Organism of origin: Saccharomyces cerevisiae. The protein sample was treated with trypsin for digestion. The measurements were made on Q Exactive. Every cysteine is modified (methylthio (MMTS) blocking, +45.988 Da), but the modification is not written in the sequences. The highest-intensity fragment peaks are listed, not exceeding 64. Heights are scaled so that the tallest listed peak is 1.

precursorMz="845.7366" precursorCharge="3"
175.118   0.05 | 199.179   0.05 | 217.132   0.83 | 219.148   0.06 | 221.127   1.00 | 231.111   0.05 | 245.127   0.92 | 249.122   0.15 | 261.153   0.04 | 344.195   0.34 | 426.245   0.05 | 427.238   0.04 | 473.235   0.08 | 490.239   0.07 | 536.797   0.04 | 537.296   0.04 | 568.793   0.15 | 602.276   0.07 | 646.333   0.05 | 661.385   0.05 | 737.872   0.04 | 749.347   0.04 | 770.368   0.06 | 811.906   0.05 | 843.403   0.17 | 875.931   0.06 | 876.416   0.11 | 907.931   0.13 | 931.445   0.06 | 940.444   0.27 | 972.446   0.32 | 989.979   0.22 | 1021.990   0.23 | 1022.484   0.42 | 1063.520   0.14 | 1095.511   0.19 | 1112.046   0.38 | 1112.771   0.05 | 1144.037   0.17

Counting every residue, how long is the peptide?
It contains 20 residues.

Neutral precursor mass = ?
2534.188 Da, the result of (m/z minus 1.00728) times 3.

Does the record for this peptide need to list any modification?
Yes: oxidation on M19.

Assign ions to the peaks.
175.118 [y1]; 490.239 [y4]; 568.793 [y9++]; 843.403 [y13++]; 907.931 [y14++]; 972.446 [y15++]; 1095.511 [y17++]; 1144.037 [y18++]; 249.122 [b2]; 426.245 [y4-CH4SO]; 536.797 [y9-CH4SO++]; 875.931 [y14-CH4SO++]; 940.444 [y15-CH4SO++]; 1063.520 [y17-CH4SO++]; 1112.046 [y18-CH4SO++]; 231.111 [b2-H2O]; 221.127 [a2]; 344.195 [int PFV]; 473.235 [int PFVE]; 602.276 [int PFVEE]; 749.347 [int PFVEEF]; 537.296 [y9-CH4SO++ iso1]

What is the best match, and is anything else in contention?
TFPFVEEFTWDTLFERPAM[Oxidation]R
Certainty: 99%

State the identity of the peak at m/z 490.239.
m/z 490.239 = y4; the last 4 residues (PAMR), charge 1+.

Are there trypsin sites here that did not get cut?
None present.

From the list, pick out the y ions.
y1, y4, y9, y13, y14, y15, y17 and y18.

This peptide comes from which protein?
Putative zinc metalloproteinase YIL108W (YIL108W, P40483), residues 155 to 174.